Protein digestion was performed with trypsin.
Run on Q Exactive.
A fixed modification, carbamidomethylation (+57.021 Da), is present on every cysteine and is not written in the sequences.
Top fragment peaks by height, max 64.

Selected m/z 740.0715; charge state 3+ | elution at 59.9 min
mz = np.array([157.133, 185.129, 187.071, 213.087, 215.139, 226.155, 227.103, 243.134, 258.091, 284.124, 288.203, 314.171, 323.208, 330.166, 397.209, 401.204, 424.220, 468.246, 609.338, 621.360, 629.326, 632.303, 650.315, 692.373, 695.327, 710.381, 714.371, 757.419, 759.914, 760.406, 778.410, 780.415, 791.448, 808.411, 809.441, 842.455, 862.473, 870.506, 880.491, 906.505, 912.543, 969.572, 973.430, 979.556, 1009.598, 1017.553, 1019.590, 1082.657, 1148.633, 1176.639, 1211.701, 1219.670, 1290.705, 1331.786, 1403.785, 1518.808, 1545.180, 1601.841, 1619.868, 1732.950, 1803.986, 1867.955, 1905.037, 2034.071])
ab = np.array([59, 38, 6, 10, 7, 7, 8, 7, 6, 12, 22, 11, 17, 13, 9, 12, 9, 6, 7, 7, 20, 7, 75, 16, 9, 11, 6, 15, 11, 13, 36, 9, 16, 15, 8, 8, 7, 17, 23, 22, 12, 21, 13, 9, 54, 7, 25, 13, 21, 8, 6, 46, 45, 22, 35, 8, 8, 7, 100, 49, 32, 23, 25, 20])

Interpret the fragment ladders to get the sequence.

Precursor neutral mass is 2217.193 Da (m/z 740.0715, charge state 3+).

y ladder, read from the C-terminal end, beginning with water plus a proton (19.018):
y? 424.220: +405.202 = a gap, left open
y? 650.315: +226.095 = a gap that may be E + P (this step gives no order)
y? 778.410: +128.095 = K
y? 906.505: +128.095 = K
y? 1019.590: +113.085 = L/I
y? 1148.633: +129.043 = E
y? 1219.670: +71.037 = A
y? 1290.705: +71.035 = A
y? 1403.785: +113.080 = L/I
y? 1518.808: +115.023 = D
y? 1619.868: +101.060 = T
y? 1732.950: +113.082 = L/I
y? 1803.986: +71.036 = A
y? 1905.037: +101.051 = T
y? 2034.071: +129.034 = E
Spacing between the final y ion and MH+: 184.13 = a gap that may be A + L/I (this step gives no order)

b ladder from the N-terminus, baseline proton = 1.007:
b2 185.129: +184.122 = a gap that may be A + L/I (this step gives no order)
b3 314.171: +129.042 = E

From these steps alone: [184.122]ETALTDLAAELKK[226.095][405.202]. L stands for leucine or isoleucine, which have the same mass.

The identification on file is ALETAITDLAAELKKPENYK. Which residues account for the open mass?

AL accounts for the 184.122 gap (calc. 184.121).
PE accounts for the 226.095 gap (calc. 226.095).
NYK accounts for the 405.202 gap (calc. 405.201).
Total: 2217.189 Da calculated, 2217.193 Da from the precursor.

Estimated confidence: near certain, 99%
Ion assignments:
a2: 157.133
b2: 185.129
int(IT): 215.139
int(KP): 226.155
int(PE): 227.103
int(LE): 243.134
b3: 314.171
int(ITD): 330.166
b4-H2O: 397.209
int(AITD): 401.204
y3: 424.220
b5-H2O: 468.246
y5-H2O: 632.303
y5: 650.315
y13^2: 759.914
y6-H2O: 760.406
y6: 778.410
y7: 906.505
y8: 1019.590
y9: 1148.633
y10: 1219.670
y11: 1290.705
y12: 1403.785
y13: 1518.808
y14-H2O: 1601.841
y14: 1619.868
y15: 1732.950
y16: 1803.986
y17: 1905.037
y18: 2034.071